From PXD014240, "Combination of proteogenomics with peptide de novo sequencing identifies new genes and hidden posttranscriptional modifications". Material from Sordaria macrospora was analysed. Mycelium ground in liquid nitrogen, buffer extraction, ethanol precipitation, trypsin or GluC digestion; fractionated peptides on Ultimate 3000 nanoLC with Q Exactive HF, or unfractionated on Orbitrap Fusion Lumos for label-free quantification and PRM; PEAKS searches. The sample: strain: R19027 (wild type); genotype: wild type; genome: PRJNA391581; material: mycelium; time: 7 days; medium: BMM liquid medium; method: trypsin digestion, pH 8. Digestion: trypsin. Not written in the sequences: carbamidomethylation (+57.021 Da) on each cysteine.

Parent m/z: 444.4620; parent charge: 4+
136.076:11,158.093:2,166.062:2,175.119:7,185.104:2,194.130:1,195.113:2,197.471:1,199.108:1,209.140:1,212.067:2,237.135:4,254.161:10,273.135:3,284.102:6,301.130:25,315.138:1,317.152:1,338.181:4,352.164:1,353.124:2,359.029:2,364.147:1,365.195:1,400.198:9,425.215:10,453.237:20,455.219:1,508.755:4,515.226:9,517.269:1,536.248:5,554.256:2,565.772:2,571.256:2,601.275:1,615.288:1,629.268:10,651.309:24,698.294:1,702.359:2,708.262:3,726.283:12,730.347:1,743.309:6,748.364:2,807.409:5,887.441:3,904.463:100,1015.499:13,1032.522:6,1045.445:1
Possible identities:
- YHVDNNQPRPESYR, firm
Modified residues: none; Molecular formula: C76H111N25O25; Calculated monoisotopic mass: 1773.8183 Da; Explained intensity: 82%; Bond coverage: 12 of 13; Source protein: Trehalase (SMACR_00220, A0A8S9A3Y8); Organism: Sordaria macrospora; Order taken from the database: Y1-H2
Fragment ions:
  136.076 imm(Y)
  158.093 y1-NH3
  175.119 y1
  209.140 HV-CO internal
  237.135 HV internal
  254.161 PR internal
  273.135 a2
  301.130 b2
  315.138 b5^2+
  317.152 y5-H2O^2+
  338.181 y2
  352.164 HVD internal
  400.198 b3
  425.215 y3
  515.226 b4
  536.248 y4-H2O
  554.256 y4
  601.275 a5
  629.268 b5
  651.309 y5
  726.283 b6-NH3
  730.347 PRPESY internal
  743.309 b6
  807.409 y6
  887.441 y7-NH3
  904.463 y7
  1015.499 y8-NH3
  1032.522 y8